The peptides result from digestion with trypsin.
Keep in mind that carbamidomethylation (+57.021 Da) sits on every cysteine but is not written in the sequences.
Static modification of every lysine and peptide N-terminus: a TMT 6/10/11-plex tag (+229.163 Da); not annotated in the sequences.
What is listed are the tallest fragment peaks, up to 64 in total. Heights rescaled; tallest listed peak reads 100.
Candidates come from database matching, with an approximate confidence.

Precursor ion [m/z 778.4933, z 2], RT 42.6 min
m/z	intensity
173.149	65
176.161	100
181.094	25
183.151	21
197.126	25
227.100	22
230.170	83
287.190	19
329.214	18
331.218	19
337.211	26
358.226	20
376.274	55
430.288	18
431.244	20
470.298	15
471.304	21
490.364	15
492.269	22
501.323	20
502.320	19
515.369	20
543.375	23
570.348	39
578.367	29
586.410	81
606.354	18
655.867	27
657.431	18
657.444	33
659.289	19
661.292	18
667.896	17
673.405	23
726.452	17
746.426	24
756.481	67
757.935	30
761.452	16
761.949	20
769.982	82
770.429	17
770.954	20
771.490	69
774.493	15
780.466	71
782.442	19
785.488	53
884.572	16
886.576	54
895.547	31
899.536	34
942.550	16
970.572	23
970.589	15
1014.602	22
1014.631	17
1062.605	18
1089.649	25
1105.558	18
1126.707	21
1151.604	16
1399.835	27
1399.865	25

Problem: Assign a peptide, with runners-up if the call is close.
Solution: TVLELNAPIK [99%]

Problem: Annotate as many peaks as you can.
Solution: 230.170 (intact tag), 331.218 (b1), 376.274 (y1), 430.288 (b2), 515.369 (a3), 543.375 (b3), 586.410 (y3), 657.444 (y4), 769.982 (prec-NH3++), 771.490 (y5), 785.488 (b5), 884.572 (y6), 899.536 (b6), 970.572 (b7), 1126.707 (y8)

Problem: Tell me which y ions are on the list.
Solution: y1, y3, y4, y5, y6 and y8.

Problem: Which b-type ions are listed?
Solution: b1, b2, b3, b5, b6 and b7.

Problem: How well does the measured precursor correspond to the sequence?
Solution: -1.9 ppm, based on a calculated m/z of 778.4948.

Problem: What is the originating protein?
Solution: protein-serine/threonine phosphatase (HaLaN_25319, A0A699ZX97, Haematococcus lacustris), residues 212 to 221 (other genes whose proteins hold it: 1).